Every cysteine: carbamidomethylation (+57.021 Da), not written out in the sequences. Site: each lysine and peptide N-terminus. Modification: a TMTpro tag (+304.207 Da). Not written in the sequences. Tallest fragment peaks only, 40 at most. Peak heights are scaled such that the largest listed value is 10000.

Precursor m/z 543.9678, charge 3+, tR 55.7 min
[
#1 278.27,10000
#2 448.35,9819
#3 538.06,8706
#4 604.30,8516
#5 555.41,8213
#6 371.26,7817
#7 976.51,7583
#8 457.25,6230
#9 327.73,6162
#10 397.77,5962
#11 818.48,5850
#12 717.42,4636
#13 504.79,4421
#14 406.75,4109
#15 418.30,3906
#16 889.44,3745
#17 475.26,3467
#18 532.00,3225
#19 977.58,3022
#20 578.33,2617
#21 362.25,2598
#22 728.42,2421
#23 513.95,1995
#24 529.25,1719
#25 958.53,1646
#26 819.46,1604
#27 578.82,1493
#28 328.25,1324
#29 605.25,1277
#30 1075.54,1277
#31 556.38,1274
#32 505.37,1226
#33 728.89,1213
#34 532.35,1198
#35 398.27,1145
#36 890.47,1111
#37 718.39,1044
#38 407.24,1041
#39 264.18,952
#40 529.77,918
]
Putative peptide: IHVSATLENADR
Confidence: confident
Not ruled out: n/a
Molecular formula: C63[13C]7H117N19[15N]2O23
Theoretical neutral mass: 1628.8807 Da
Mass error: +0.5 ppm
Cleavages seen: 9 of 11
Source protein: non-specific serine/threonine protein kinase (KY5_2389c, A0A291Q7F2)
Position in protein: 75-86
Observed mass: 1628.882 Da
Residues whose order the peaks leave open: N9-D11
Matched peaks: 278.27 b2(2+) | 327.73 b3(2+) | 371.26 b4(2+) | 406.75 b5(2+) | 418.30 b1 | 448.35 b6-18(2+) | 457.25 b6(2+) | 475.26 y4 | 513.95 b7(2+) | 538.06 p-18(3+) | 555.41 b2 | 556.38 b2 M+1 | 578.33 b8(2+) | 604.30 y5 | 605.25 y5 M+1 | 717.42 y6 | 718.39 y6 M+1 | 728.42 b11(2+) | 818.48 y7 | 819.46 y7 M+1 | 889.44 y8 | 890.47 y8 M+1 | 958.53 y9-18 | 976.51 y9 | 977.58 y9 M+1 | 1075.54 y10

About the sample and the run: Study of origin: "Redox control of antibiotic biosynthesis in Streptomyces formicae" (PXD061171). The sample was taken from Streptomyces formicae. The sample: material: whole-cell biomass; medium: SFM agar; time: 5 days growth. enzyme=trypsin. Tandem mass spectra were obtained on Orbitrap Eclipse by means of CID fragmentation. Fragment masses are of low resolution, good to about 0.5 m/z.